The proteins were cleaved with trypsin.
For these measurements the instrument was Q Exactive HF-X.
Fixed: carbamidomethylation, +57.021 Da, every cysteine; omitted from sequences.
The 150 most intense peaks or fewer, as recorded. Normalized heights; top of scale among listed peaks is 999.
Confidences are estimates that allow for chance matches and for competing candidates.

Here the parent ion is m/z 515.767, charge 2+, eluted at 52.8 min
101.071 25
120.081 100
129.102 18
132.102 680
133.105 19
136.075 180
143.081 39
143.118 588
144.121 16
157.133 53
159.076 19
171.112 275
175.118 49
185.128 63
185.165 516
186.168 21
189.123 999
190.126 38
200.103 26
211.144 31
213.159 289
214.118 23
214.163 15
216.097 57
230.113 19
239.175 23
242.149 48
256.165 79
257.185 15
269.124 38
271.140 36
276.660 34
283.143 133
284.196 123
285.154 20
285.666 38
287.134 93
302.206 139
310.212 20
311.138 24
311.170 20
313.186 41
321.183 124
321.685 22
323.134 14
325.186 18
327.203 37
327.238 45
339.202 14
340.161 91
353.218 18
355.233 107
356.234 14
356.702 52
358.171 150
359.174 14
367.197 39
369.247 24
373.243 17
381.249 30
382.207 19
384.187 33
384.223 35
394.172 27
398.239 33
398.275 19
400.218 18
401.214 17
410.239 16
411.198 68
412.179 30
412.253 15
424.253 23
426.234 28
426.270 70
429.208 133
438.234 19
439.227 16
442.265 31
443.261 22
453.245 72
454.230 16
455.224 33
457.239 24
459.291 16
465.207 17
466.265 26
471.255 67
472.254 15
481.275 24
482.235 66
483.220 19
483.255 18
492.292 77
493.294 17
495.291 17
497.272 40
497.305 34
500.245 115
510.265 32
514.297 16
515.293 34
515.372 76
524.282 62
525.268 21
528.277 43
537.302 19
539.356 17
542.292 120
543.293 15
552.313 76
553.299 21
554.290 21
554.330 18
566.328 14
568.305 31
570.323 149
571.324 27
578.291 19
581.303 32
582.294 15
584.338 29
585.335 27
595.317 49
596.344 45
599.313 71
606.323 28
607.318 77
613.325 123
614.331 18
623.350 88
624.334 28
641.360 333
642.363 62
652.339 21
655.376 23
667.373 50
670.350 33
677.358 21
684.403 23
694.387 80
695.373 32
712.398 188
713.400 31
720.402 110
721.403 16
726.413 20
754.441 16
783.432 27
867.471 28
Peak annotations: b4 (358.171); b5 (429.208); b6 (500.245); b3 (287.134); b4-H2O (340.161); b7 (599.313); b5-H2O (411.198); b6-H2O (482.235); y1 (175.118); b3-H2O (269.124); b8 (670.350); b7-H2O (581.303); b5-NH3 (412.179); Q immonium (101.071); b8-H2O (652.339); b6-NH3 (483.220); b2 (159.076); a5 (401.214); b4 13C (359.174)
Putative IDs:
  GTQAAAVADAR | 0.60
  none of these | 0.40